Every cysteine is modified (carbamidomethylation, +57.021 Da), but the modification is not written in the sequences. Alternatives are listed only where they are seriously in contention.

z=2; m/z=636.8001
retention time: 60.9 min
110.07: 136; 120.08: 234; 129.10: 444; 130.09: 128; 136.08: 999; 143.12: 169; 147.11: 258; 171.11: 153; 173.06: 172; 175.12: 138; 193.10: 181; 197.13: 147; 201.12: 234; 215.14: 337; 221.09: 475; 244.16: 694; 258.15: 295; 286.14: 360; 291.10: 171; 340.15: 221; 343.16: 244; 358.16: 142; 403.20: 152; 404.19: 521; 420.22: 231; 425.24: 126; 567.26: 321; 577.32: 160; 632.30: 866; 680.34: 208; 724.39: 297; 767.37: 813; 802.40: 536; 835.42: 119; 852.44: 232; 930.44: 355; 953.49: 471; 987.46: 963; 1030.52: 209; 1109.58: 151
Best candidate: DGLGYSLYCPK (99%)
Mods: only the fixed ones | Chemical formula: C57H85N13O18S | Monoisotopic mass: 1271.5856 Da | Precursor error: +0.0 ppm | Bonds covered: 9 of 10 | From protein: Cytochrome b-c1 complex subunit 2, mitochondrial (100124277, A0A7M6UFT2) | Taxon: Nasonia vitripennis
Ion assignments: 136.08 (immonium Y), 987.46 (y8), 767.37 (y6), 244.16 (y2), 404.19 (y3), 221.09 (int. GY), 129.10 (y1-H2O), 286.14 (b3), 930.44 (y7), 567.26 (y4), 258.15 (a3), 147.11 (y1), 343.16 (b4), 201.12 (int. SL), 680.34 (y5), 193.10 (int. GY-CO), 173.06 (b2), 143.12 (int. GL-CO), 171.11 (int. GL), 130.09 (y1-NH3)
Looks chimeric with: EIDIGIPDSTGR/2 at m/z 636.83, with 175.12 (y1), 358.16 (b3), 420.22 (y4), 632.30 (y6), 802.40 (y8), 1030.52 (y10)

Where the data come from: Sample organism: Nasonia vitripennis. Cleaved with trypsin. Tandem mass spectra were obtained on Q Exactive HF.